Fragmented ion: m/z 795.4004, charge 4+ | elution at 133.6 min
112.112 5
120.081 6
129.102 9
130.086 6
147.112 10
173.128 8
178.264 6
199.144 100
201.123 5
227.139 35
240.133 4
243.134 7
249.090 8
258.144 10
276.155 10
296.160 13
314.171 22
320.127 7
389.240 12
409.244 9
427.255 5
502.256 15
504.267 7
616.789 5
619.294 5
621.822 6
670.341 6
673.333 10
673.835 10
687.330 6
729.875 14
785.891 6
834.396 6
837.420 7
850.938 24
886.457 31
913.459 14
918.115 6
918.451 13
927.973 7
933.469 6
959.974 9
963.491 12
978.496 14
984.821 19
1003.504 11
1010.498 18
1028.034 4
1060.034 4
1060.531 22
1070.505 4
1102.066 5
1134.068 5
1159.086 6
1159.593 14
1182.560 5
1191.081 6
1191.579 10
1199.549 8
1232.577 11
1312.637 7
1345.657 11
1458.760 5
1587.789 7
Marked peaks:
| m/z | ion |
|---|---|
| 147.112 | y1 |
| 276.155 | y2 |
| 389.240 | y3 |
| 504.267 | y4 |
| 619.294 | y5 |
| 1003.504 | y8 |
| 502.256 | y8^2 |
| 1232.577 | y10 |
| 616.789 | y10^2 |
| 1345.657 | y11 |
| 673.333 | y11^2 |
| 729.875 | y12^2 |
| 1587.789 | y13 |
| 850.938 | y14^2 |
| 886.457 | y15^2 |
| 959.974 | y16^2 |
| 1010.498 | y17^2 |
| 1060.034 | y18^2 |
| 1191.081 | y20^2 |
| 918.115 | y23^3 |
| 984.821 | y25^3 |
| 227.139 | b2 |
| 314.171 | b3 |
| 427.255 | b4 |
| 670.341 | b6 |
| 913.459 | b8 |
| 1060.531 | b9 |
| 1159.593 | b10 |
| 129.102 | y1-H2O |
| 130.086 | y1-NH3 |
| 258.144 | y2-H2O |
| 927.973 | y16-CH4SO^2 |
| 978.496 | y17-CH4SO^2 |
| 1028.034 | y18-CH4SO^2 |
| 1159.086 | y20-CH4SO^2 |
| 1182.560 | y20-NH3^2 |
| 296.160 | b3-H2O |
| 409.244 | b4-H2O |
| 621.822 | b11-H2O^2 |
| 199.144 | a2 |
| 173.128 | internal LS-CO |
| 201.123 | internal LS |
| 243.134 | internal IE |
| 249.090 | internal TM[+15.9949] |
| 320.127 | internal TM[+15.9949]A |
| 120.081 | imm(F) |
| 673.835 | y11^2+i |
| 918.451 | y23^3+i |
| 1191.579 | y20^2+i |
What it could be:
1. [+26.0157]-SLSINEKDFVTM[+15.9949]AIEIINDIRDDDIEK 0.85
PTMs: an acetaldehyde adduct on the N-terminus and oxidation on M12
Monoisotopic mass: 3177.5751 Da
Precursor mass error: -0.8 ppm
Cleavages seen: 21 of 26
Protein match: Condensin complex subunit 3 (YCG1, Q06680)
Species: Saccharomyces cerevisiae

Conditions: Sample source (organism): Saccharomyces cerevisiae. The sample: material: recombinant Sgo1 (350-590) with Ycg1 (6-932, delta 499-555)-Brn1 (384-529); treatment: BS3 crosslinking; extract: gel band, trypsin digest. For digestion, trypsin was used. Instrument: Orbitrap Fusion Lumos.